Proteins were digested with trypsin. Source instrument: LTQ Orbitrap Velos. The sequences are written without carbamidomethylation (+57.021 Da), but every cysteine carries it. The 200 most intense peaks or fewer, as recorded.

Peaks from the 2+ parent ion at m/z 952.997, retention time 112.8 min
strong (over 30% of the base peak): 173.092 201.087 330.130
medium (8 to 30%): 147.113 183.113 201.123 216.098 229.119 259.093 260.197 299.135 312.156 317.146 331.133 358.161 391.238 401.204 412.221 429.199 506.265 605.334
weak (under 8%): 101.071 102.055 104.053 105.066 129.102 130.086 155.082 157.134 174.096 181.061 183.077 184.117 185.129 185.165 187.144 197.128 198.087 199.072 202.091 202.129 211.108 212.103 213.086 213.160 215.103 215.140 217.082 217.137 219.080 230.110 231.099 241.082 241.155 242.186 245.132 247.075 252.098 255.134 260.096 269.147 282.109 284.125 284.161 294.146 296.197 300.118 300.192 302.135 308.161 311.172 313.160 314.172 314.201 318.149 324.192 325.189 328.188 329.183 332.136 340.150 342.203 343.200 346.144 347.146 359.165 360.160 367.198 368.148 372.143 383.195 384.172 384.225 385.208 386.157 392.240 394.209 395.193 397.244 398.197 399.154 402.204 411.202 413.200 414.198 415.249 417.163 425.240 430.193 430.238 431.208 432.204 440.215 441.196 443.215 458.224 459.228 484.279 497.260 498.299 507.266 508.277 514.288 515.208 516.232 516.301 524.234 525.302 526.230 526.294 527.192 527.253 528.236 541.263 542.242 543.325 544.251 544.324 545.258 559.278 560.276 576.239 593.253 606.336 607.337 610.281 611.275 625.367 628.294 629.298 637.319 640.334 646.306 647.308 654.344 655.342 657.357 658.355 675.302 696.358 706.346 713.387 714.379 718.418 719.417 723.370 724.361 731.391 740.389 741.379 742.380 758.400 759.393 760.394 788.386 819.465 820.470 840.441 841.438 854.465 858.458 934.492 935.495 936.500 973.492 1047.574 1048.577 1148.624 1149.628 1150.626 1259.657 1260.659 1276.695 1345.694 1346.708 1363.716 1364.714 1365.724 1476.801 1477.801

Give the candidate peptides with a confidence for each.
1) AEEVISQTIDTIVDMIK, firm, 99%

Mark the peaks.
y1+ at 147.113, y2+ at 260.197, y3+ at 391.238, y4+ at 506.265, y5+ at 605.334, y6+ at 718.418, y7+ at 819.465, y8+ at 934.492, y9+ at 1047.574, y10+ at 1148.624, y11+ at 1276.695, y12+ at 1363.716, y13+ at 1476.801, b2+ at 201.087, b3+ at 330.130, b4+ at 429.199, y1-H2O+ at 129.102, y1-NH3+ at 130.086, y2-H2O+ at 242.186, y11-NH3+ at 1259.657, y12-H2O+ at 1345.694, b2-H2O+ at 183.077, a2+ at 173.092, a3+ at 302.135, a4+ at 401.204, int IS-H2O at 183.113, int VI-CO at 185.165, int TI-CO at 187.144, int TI-H2O at 197.128, int SQ-H2O at 198.087, int DT-H2O at 199.072, int IS at 201.123, int EV-H2O at 211.108, int VI at 213.160, int VD at 215.103, int TI at 215.140, int SQ at 216.098, int DT at 217.082, int MI-CO at 217.137, int DM-CO at 219.080, int EV at 229.119, int EE-CO at 231.099, int EE-H2O at 241.082, int MI at 245.132, int DM at 247.075, int EE at 259.093, int SQT-H2O at 299.135, int VIS at 300.192, int ISQ-H2O at 311.172, int SQT at 317.146, int EVI-H2O at 324.192, int QTI-H2O at 325.189, int IVD at 328.188, int ISQ at 329.183, int EEV-H2O at 340.150, int EVI at 342.203, int QTI at 343.200, int VDM at 346.144, int EEV at 358.161, int DMI at 360.160, int QTID at 458.224, int IVDM at 459.228, immonium Q at 101.071, immonium E at 102.055, immonium M at 104.053, a2+ 13C at 174.096, int IS-H2O 13C at 184.117, b2+ 13C at 202.091, int IS 13C at 202.129, int EE 13C at 260.096, int SQT 13C at 318.149, b3+ 13C at 331.133, b3+ 13C2 at 332.136, int VDM 13C at 347.146, int EEV 13C at 359.165, y3+ 13C at 392.240, a4+ 13C at 402.204, y4+ 13C at 507.266, y5+ 13C at 606.336, y5+ 13C2 at 607.337, y6+ 13C at 719.417, y7+ 13C at 820.470, y8+ 13C at 935.495, y8+ 13C2 at 936.500, y9+ 13C at 1048.577, y10+ 13C at 1149.628, y10+ 13C2 at 1150.626, y11-NH3+ 13C at 1260.659, y12-H2O+ 13C at 1346.708, y12+ 13C at 1364.714, y12+ 13C2 at 1365.724, y13+ 13C at 1477.801